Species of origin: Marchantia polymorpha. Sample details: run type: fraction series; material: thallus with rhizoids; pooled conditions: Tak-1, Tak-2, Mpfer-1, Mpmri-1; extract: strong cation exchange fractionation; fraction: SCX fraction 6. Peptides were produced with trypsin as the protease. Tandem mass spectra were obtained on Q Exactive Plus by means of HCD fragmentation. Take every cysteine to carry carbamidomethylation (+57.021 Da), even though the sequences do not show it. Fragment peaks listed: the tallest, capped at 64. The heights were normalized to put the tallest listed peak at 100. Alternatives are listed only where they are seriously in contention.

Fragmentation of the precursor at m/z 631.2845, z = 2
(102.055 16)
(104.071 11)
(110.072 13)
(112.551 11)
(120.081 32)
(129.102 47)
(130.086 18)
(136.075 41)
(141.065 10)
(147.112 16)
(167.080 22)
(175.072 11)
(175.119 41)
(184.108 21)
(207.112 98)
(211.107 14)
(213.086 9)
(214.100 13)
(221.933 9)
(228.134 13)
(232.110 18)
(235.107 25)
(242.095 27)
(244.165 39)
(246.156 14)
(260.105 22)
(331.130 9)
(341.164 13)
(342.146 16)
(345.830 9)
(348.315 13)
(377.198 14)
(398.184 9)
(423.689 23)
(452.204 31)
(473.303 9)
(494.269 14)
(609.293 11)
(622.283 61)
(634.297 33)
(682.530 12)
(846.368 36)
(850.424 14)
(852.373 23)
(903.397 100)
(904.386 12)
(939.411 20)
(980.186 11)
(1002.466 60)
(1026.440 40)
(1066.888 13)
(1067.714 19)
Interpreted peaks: 903.397 = y8 | 622.283 = parent-H2O^2+ | 1002.466 = y9 | 175.119 = y1 | 846.368 = y7 | 634.297 = y5 | 452.204 = y8^2+ | 242.095 = b2-H2O | 423.689 = y7^2+ | 260.105 = b2 | 232.110 = a2 | 102.055 = immonium E | 342.146 = b3-NH3 | 246.156 = y2 | 377.198 = y3 | 341.164 = b3-H2O | 398.184 = b4-H2O | 213.086 = PD internal
Candidate: QMVGPDQEMAR
Probability correct: 99%
Could also be: nothing close
Modified residues: none | Precursor mass error: -3.7 ppm | Intensity explained: 44% | Bonds covered: 7 of 10 | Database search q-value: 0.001 | Protein match: MI domain-containing protein (AXG93_960s1220, A0A176VG49) | Position in protein: 350-360 | Precursor neutral mass: 1260.554 Da | Order taken from the database: Q1-M2, P5-D6, Q7-E8